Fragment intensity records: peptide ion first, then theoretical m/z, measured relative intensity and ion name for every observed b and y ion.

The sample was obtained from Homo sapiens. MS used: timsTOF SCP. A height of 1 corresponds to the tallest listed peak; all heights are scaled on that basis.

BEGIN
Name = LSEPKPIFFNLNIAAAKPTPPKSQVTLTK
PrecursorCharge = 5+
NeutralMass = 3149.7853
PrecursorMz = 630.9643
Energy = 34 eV
ProductMz Height Annotation
248.160 1.00 y2+
462.292 0.74 y4+
549.830 0.80 y10++
652.366 0.11 b6+
776.451 0.35 y7+
819.483 0.92 y16++
876.025 0.88 y17++
912.519 0.81 b8+
1001.599 0.38 y9+
END

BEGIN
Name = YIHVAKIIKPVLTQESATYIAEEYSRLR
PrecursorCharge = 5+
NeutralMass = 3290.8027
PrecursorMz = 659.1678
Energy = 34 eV
ProductMz Height Annotation
277.155 0.05 b2+
347.703 0.34 y5++
412.225 0.31 y6++
413.253 0.44 b7++
414.214 1.00 b3+
444.304 0.28 y3+
476.746 0.26 y7++
512.265 0.71 y8++
513.282 0.34 b4+
531.336 0.45 y4+
533.842 0.39 b9++
568.807 0.43 y9++
582.369 0.60 b10++
584.319 0.42 b5+
631.903 0.37 b11++
650.338 0.65 y10++
688.445 0.49 b12++
694.399 0.07 y5+
700.862 0.36 y11++
712.414 0.20 b6+
736.381 0.29 y12++
738.969 0.24 b13++
779.897 0.65 y13++
802.998 0.28 b14++
823.442 0.16 y6+
825.498 0.17 b7+
844.418 0.26 y14++
867.519 0.36 b15++
938.582 0.05 b8+
958.971 0.28 y16++
1023.522 0.20 y8+
1066.677 0.12 b9+
1136.606 0.20 y9+
END

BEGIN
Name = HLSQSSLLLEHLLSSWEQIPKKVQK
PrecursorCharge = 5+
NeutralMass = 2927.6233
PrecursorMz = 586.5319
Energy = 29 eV
ProductMz Height Annotation
251.150 0.84 b2+
275.171 0.26 y2+
277.140 0.64 b5++
364.245 0.73 y6++
374.240 0.21 y3+
466.241 0.22 b4+
484.816 0.34 y8++
502.335 0.59 y4+
549.338 0.23 y9++
553.273 0.82 b5+
623.333 0.56 b11++
640.305 1.00 b6+
679.875 0.84 b12++
685.893 0.42 y11++
727.482 0.41 y6+
736.417 0.54 b13++
785.951 0.59 y13++
840.567 0.24 y7+
842.493 0.46 y14++
866.473 0.33 b8+
END

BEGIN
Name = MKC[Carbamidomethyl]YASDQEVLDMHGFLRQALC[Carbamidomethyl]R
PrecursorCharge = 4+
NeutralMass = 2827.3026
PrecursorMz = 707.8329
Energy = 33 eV
ProductMz Height Annotation
260.143 0.56 b2+
420.173 0.37 b3+
428.670 0.38 b7++
492.699 0.19 b8++
519.271 0.13 y4+
557.221 0.38 b9++
560.806 0.83 y9++
583.237 0.38 b4+
629.335 0.41 y10++
647.329 0.36 y5+
694.856 0.76 y11++
720.810 0.39 b12++
741.306 0.15 b6+
752.369 1.00 y12++
808.911 0.24 y13++
854.860 0.20 b14++
856.333 0.54 b7+
858.445 0.37 y14++
922.967 0.64 y15++
984.391 0.22 b8+
986.996 0.06 y16++
1063.583 0.13 y8+
1088.025 0.50 y18++
1113.434 0.32 b9+
1123.544 0.38 y19++
END

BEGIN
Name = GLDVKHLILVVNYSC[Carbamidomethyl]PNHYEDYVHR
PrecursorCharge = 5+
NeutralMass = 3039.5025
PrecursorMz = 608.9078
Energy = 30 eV
ProductMz Height Annotation
286.140 0.60 b3+
287.658 0.50 y4++
312.178 0.32 y2+
382.227 0.68 b7++
385.208 0.53 b4+
411.246 0.21 y3+
438.769 0.41 b8++
491.225 0.61 y7++
495.311 1.00 b9++
513.303 0.41 b5+
544.845 0.60 b10++
559.754 0.97 y8++
574.310 0.37 y4+
594.379 0.61 b11++
616.776 0.47 y9++
650.362 0.55 b6+
651.401 0.81 b12++
665.302 0.74 y10++
689.337 0.51 y5+
745.318 0.70 y11++
763.446 0.47 b7+
788.833 0.33 y12++
818.379 0.09 y6+
870.365 0.58 y13++
876.530 0.15 b8+
927.387 0.19 y14++
981.442 0.34 y7+
989.614 0.40 b9+
1118.501 0.32 y8+
1232.544 0.07 y9+
1329.597 0.32 y10+
END

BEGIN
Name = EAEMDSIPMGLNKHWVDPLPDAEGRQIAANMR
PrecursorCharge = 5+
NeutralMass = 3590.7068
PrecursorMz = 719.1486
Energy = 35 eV
ProductMz Height Annotation
330.130 0.39 b3+
491.239 0.46 y4+
508.775 0.67 y9++
562.277 0.29 y5+
573.296 0.70 y10++
576.197 0.20 b5+
608.814 0.45 y11++
663.229 1.00 b6+
666.328 0.54 y12++
714.854 0.46 y13++
803.419 0.51 y7+
819.923 0.25 y15++
877.436 0.08 y16++
1020.010 0.36 y18++
1025.972 0.39 b18++
1209.608 0.30 y21++
END

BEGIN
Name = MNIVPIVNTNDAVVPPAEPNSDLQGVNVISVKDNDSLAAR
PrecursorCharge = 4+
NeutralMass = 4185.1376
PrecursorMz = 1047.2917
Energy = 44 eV
ProductMz Height Annotation
246.091 0.64 b2+
246.156 0.41 y2+
359.175 0.74 b3+
430.277 0.07 y4+
458.243 1.00 b4+
517.309 0.38 y5+
555.296 0.49 b5+
588.304 0.48 y11++
632.336 0.60 y6+
668.380 0.28 b6+
694.381 0.36 y13++
746.379 0.51 y7+
767.448 0.62 b7+
861.406 0.15 y8+
893.476 0.47 y17++
950.018 0.41 y18++
982.539 0.33 b9+
989.501 0.45 y9+
1156.596 0.42 y22++
END

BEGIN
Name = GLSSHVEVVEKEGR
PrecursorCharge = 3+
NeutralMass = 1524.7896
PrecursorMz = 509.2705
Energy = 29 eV
ProductMz Height Annotation
232.140 0.37 y2+
359.198 0.37 y6++
361.183 0.65 y3+
408.732 0.46 y7++
473.254 0.39 y8++
482.236 0.18 b5+
489.278 0.62 y4+
519.267 0.53 b10++
522.788 0.50 y9++
583.314 0.08 b11++
591.317 0.59 y10++
618.321 1.00 y5+
634.833 0.45 y11++
676.346 0.08 b13++
678.349 0.51 y12++
710.347 0.07 b7+
717.389 0.37 y6+
809.415 0.78 b8+
816.457 0.23 y7+
908.484 0.38 b9+
945.500 0.40 y8+
1044.568 0.52 y9+
END

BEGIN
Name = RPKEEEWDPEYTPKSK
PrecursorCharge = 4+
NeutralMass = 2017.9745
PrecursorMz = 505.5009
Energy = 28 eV
ProductMz Height Annotation
230.150 1.00 y4++
234.145 0.31 y2+
362.205 0.07 y6++
362.240 0.67 y3+
382.256 0.33 b3+
385.196 0.11 b6++
459.293 1.00 y4+
475.253 0.54 y8++
478.235 0.49 b7++
511.299 0.21 b4+
532.767 0.51 y9++
535.749 0.53 b8++
560.340 0.37 y5+
584.275 0.40 b9++
640.341 0.43 b5+
648.796 0.40 b10++
723.404 0.82 y6+
769.384 0.58 b6+
1070.490 0.32 b8+
END

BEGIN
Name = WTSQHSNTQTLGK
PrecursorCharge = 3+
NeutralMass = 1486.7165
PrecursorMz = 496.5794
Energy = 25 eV
ProductMz Height Annotation
317.218 1.00 y3+
418.266 0.57 y4+
471.707 0.24 b8++
493.257 0.96 y9++
546.325 0.52 y5+
600.802 0.60 y11++
640.284 0.13 b5+
642.802 0.55 b11++
647.372 0.24 y6+
651.326 0.56 y12++
761.415 0.16 y7+
848.447 0.22 y8+
END

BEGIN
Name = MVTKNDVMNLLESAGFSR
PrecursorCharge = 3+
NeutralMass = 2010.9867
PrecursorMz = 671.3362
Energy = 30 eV
ProductMz Height Annotation
231.116 0.44 b2+
262.151 0.18 y2+
332.164 0.15 b3+
377.180 0.18 y7++
409.219 0.11 y3+
433.722 0.37 y8++
460.222 0.14 b8++
466.241 0.48 y4+
490.264 0.22 y9++
517.244 0.32 b9++
537.278 0.29 y5+
573.786 0.52 b10++
574.302 0.17 b5+
624.310 1.00 y6+
630.328 0.29 b11++
689.329 0.15 b6+
694.849 0.29 b12++
738.365 0.18 b13++
753.353 0.37 y7+
776.875 0.15 y14++
788.397 0.19 b7+
802.395 0.16 b15++
866.437 0.39 y8+
891.446 0.18 y16++
919.438 0.12 b8+
919.445 0.17 b17++
979.521 0.27 y9+
1033.480 0.20 b9+
1093.564 0.03 y10+
1146.565 0.17 b10+
END

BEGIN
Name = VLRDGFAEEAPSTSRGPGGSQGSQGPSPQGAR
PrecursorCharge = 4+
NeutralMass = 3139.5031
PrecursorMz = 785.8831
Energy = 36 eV
ProductMz Height Annotation
264.648 0.30 y5++
303.178 0.37 y3+
356.690 0.62 y7++
369.261 0.57 b3+
385.201 0.56 y8++
431.236 0.46 y4+
444.732 0.41 b8++
449.230 0.53 y9++
484.288 0.37 b4+
492.746 0.76 y10++
509.254 0.63 b9++
521.257 0.45 y11++
528.289 0.31 y5+
541.309 0.17 b5+
544.772 1.00 b10++
615.321 0.31 y6+
657.313 0.60 y14++
688.378 0.53 b6+
712.374 0.82 y7+
734.350 0.49 y16++
759.415 0.34 b7+
769.395 0.68 y8+
885.942 0.40 b17++
888.457 0.70 b8+
897.454 0.16 y9+
934.952 0.47 y20++
942.964 0.49 b19++
984.486 0.31 y10+
1017.500 0.19 b9+
1026.994 0.51 y22++
1041.507 0.18 y11+
1050.509 0.40 b21++
1088.537 0.34 b10+
END

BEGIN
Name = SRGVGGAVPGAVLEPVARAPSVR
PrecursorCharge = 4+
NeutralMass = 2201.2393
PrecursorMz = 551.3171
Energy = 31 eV
ProductMz Height Annotation
301.162 0.57 b3+
343.209 0.42 y6++
400.230 0.67 b4+
458.272 0.65 y4+
476.788 0.88 y9++
514.273 0.55 b6+
529.309 0.63 y5+
541.309 0.50 y10++
585.310 0.84 b7+
597.851 0.33 y11++
647.385 0.93 y12++
682.904 0.64 y13++
684.379 1.00 b8+
685.410 0.25 y6+
711.415 0.65 y14++
759.941 0.85 y15++
909.490 0.54 b11+
952.569 0.29 y9+
END